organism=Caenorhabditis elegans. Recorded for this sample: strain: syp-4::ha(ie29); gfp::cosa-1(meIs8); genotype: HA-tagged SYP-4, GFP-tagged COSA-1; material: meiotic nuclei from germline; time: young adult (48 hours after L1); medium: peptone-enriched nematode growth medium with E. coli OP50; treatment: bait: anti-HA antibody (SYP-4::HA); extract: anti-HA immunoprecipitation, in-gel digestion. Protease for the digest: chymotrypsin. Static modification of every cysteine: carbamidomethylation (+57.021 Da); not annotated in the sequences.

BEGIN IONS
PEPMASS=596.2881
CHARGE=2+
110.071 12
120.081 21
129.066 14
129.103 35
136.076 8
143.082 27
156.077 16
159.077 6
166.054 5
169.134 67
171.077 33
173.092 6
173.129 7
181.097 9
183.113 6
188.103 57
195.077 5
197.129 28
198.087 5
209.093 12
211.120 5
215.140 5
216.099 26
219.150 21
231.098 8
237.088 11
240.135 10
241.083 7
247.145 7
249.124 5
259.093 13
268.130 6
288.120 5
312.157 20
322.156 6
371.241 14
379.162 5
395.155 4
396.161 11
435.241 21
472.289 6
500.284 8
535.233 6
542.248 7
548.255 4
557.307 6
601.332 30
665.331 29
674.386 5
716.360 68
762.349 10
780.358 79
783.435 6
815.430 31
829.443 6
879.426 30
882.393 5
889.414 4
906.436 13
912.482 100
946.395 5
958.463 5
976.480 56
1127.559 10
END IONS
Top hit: NTPVDTEIRM(+15.99)
Assignment confidence: 99%
Other possibilities: none
Calculated mass: 1190.5601 Da
Matched intensity: 54%
Cleavages seen: 7 of 9
Species: Caenorhabditis elegans
Observed mass: 1190.562 Da
Cleavage: one end was not made by the enzyme
Stretches of unproven order: N1-T2, T6-E7
Identified fragments: y1 at 166.054 | a2 at 188.103 | b2-H2O at 198.087 | b2 at 216.099 | PVD internal at 312.157 | y2 at 322.156 | y3-CH4SO at 371.241 | y3 at 435.241 | y4-CH4SO at 500.284 | PVDTE internal at 542.248 | y5-CH4SO at 601.332 | y5 at 665.331 | y6-CH4SO at 716.360 | y6-H2O at 762.349 | y6 at 780.358 | y7-CH4SO at 815.430 | y7 at 879.426 | y8-CH4SO at 912.482 | y8-H2O at 958.463 | y8 at 976.480